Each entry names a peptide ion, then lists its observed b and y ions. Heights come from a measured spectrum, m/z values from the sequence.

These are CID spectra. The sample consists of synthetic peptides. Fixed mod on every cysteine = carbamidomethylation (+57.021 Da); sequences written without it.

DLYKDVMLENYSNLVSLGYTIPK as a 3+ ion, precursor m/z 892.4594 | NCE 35
260.6419	5	b4++
311.1840	9	y5++
357.2496	139	y3+
392.1816	17	b3+
396.2367	22	y7++
433.2098	32	b7++
458.2973	120	y4+
489.2870	41	y9++
520.2766	97	b4+
611.2946	63	b10++
621.3607	196	y5+
635.3035	31	b5+
646.3665	133	y12++
678.3821	475	y6+
734.3719	233	b6+
736.3423	95	b12++
784.9196	171	y14++
791.4662	294	y7+
793.3638	237	b13++
849.9058	659	b14++
865.4124	378	b7+
878.4982	524	y8+
899.4400	33	b15++
905.9829	31	y16++
942.9561	131	b16++
971.5032	62	y17++
977.5666	324	y9+
978.4965	266	b8+
999.4980	311	b17++
1021.0374	298	y18++
1028.0088	273	b18++
1078.5508	64	y19++
1090.6506	131	y10+
1107.5391	107	b9+
1109.5404	194	b19++
1142.5983	131	y20++
1160.0643	358	b20++
1204.6936	111	y11+
1216.6063	999	b21++
1221.5820	75	b10+
1224.1300	108	y21++
1265.1327	159	b22++
1280.6720	74	y22++
1291.7256	136	y12+
1384.6454	44	b11+
1454.7889	9	y13+
1471.6774	63	b12+
1568.8319	15	y14+
1698.8043	5	b14+
1797.8728	9	b15+
1884.9048	11	b16+

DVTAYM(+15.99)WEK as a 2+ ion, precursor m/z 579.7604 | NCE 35
215.1026	198	b2+
276.1554	17	y2+
316.1503	128	b3+
386.6703	2	y5++
387.1874	89	b4+
422.1889	3	y6++
462.2347	65	y3+
472.7128	817	y7++
522.2469	27	y8++
550.2507	65	b5+
609.2701	122	y4+
697.2861	47	b6+
772.3334	501	y5+
843.3705	308	y6+
883.3655	33	b7+
944.4182	999	y7+
1012.4081	175	b8+

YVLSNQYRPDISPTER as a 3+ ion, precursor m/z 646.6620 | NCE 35
203.1082	1	y3++
251.6346	1	y4++
263.1390	85	b2+
295.1506	1	y5++
304.1616	1	y2+
376.2231	16	b3+
405.2092	1	y3+
409.2061	1	y7++
457.7325	10	y8++
463.2551	8	b4+
502.2620	8	y4+
512.7642	34	b8++
535.7831	31	y9++
561.2905	4	b9++
577.2980	3	b5+
589.2940	12	y5+
618.8040	15	b10++
675.3461	4	b11++
681.3441	28	y11++
702.3781	14	y6+
705.3566	12	b6+
718.8621	3	b12++
738.3655	36	y12++
767.3884	1	b13++
781.8815	271	y13++
817.4050	3	y7+
838.4235	999	y14++
868.4199	6	b7+
882.4336	1	b15++
887.9578	27	y15++
914.4578	44	y8+
1024.5210	5	b8+
1121.5739	1	b9+
1349.6848	1	b11+

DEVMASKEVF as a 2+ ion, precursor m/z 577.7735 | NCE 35
166.0863	28	y1+
245.0768	124	b2+
265.1547	81	y2+
305.1658	12	y5++
344.1452	9	b3+
381.1786	5	b7++
394.1973	30	y3+
406.2046	9	y7++
445.6998	40	b8++
455.7388	198	y8++
475.1857	18	b4+
495.2340	999	b9++
520.2601	217	y9++
522.2922	78	y4+
546.2228	81	b5+
609.3243	16	y5+
633.2549	57	b6+
680.3614	29	y6+
761.3498	13	b7+
811.4019	6	y7+
890.3924	233	b8+
910.4703	61	y8+
989.4608	96	b9+
1039.5128	1	y9+

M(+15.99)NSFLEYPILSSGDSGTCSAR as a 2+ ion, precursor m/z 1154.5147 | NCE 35
333.1881	5	y3+
349.1176	6	b3+
493.2188	12	y4+
496.1860	13	b4+
499.2038	2	y10++
542.7198	3	y11++
594.2664	11	y5+
599.2618	3	y12++
609.2701	25	b5+
651.2879	22	y6+
704.3303	9	y14++
738.3127	177	b6+
738.3199	177	y7+
785.8619	13	y15++
850.3832	9	y16++
853.3469	20	y8+
901.3760	155	b7+
906.9253	10	y17++
910.3683	90	y9+
997.4003	187	y10+
998.4288	98	b8+
1023.9755	23	y19++
1080.9969	11	y20++
1084.4324	416	y11+
1111.5128	157	b9+
1197.5165	251	y12+
1224.5969	157	b10+
1310.6005	30	y13+
1311.6289	80	b11+
1398.6610	20	b12+
1407.6533	999	y14+
1455.6825	8	b13+
1570.7094	388	b14+
1570.7166	388	y15+
1657.7415	17	b15+
1699.7592	110	y16+
1714.7629	2	b16+
1812.8433	55	y17+
1815.8105	13	b17+
1959.9116	26	y18+
1975.8412	8	b18+

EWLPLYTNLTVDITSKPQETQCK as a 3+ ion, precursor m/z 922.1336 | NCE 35
307.1435	2	y2+
316.1292	22	b2+
333.1498	1	y5++
397.1791	1	y6++
429.2133	33	b3+
435.2020	1	y3+
445.7055	2	y7++
509.7529	4	y8++
526.2660	1	b4+
536.2497	5	y4+
553.2690	3	y9++
603.7928	3	y10++
639.3501	6	b5+
660.3348	7	y11++
665.2923	3	y5+
717.8483	17	y12++
767.3825	5	y13++
793.3509	7	y6+
802.4134	18	b6+
874.4484	15	y15++
890.4036	36	y7+
903.4611	39	b7+
931.4698	12	y16++
981.9937	170	y17++
986.5250	3	b17++
1017.5040	5	b8+
1018.4986	5	y8+
1063.5254	154	y18++
1105.5306	3	y9+
1115.0756	4	b19++
1120.0674	37	y19++
1130.5880	10	b9+
1165.5994	2	b20++
1168.5938	999	y20++
1206.5784	4	y10+
1225.1357	89	y21++
1229.6287	2	b21++
1231.6357	3	b10+
1319.6624	5	y11+
1330.7042	2	b11+
1434.6893	1	y12+
1445.7311	1	b12+
1533.7577	1	y13+
1558.8152	1	b13+
1634.8054	1	y14+
1659.8628	1	b14+
1746.8949	1	b15+

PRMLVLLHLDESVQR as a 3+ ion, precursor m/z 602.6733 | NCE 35
175.1190	71	y1+
245.1426	11	y4++
254.1611	25	b2+
299.1807	22	b5++
303.1775	29	y2+
355.7227	27	b6++
367.1774	26	y6++
385.2016	127	b3+
402.2459	56	y3+
412.2648	38	b7++
423.7194	11	y7++
480.7942	652	b8++
489.2780	298	y4+
492.2489	613	y8++
498.2857	76	b4+
537.3362	411	b9++
548.7909	108	y9++
594.8497	228	b10++
597.3541	43	b5+
618.3206	364	y5+
659.3710	163	b11++
710.4382	322	b6+
711.4092	152	y12++
733.3475	811	y6+
752.4213	105	b13++
776.9294	148	y13++
816.4505	117	b14++
823.5222	999	b7+
846.4316	815	y7+
854.9800	10	y14++
960.5812	66	b8+
983.4905	158	y8+
1073.6652	7	b9+
1096.5746	15	y9+
1188.6921	1	b10+
1209.6586	1	y10+
1404.7667	1	b12+